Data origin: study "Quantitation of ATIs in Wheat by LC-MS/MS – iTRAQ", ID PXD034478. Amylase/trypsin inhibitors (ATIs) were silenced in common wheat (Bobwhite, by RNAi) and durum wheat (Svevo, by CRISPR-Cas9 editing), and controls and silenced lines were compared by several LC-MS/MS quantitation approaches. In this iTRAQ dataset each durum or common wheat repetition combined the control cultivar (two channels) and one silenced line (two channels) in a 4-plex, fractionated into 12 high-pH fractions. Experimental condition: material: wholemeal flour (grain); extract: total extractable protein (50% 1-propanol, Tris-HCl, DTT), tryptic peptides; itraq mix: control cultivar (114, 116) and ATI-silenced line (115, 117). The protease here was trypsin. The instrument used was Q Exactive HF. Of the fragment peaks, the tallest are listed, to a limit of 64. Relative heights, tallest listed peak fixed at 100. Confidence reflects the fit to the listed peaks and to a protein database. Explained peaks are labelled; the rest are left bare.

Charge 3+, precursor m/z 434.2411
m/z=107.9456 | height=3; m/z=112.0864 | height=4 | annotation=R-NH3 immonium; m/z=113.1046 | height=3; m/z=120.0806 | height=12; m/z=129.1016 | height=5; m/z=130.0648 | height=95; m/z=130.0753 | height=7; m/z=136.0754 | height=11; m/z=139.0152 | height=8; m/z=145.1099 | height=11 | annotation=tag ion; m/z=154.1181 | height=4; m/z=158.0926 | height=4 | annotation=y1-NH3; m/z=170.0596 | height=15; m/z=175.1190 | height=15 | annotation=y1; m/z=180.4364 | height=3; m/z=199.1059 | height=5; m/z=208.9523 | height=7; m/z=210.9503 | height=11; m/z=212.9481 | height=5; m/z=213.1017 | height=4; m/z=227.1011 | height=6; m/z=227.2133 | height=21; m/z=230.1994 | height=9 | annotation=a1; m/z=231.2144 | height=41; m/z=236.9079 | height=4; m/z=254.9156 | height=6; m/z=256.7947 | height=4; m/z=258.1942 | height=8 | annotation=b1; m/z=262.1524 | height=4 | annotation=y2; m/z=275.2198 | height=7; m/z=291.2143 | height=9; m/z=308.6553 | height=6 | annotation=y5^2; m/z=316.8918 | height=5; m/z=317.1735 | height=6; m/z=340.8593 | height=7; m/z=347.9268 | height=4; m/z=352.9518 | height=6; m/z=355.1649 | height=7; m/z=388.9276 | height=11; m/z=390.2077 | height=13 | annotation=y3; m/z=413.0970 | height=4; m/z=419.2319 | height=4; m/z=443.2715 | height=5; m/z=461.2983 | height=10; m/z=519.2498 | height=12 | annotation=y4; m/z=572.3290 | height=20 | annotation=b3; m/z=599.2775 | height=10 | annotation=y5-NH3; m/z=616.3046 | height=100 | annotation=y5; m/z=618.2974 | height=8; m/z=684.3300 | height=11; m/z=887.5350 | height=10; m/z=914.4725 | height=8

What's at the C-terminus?
R (arginine).

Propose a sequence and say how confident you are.
  [+144.1021]-LWQIPEQSR, probability 99%

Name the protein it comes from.
Alpha/beta-gliadin A-II (P04722, Triticum aestivum), residues 177 to 185; number of other genes with the same peptide: 104.

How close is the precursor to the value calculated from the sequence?
Calculation gives m/z 434.2425, hence an error of -3.3 ppm.

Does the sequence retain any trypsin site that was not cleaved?
Zero.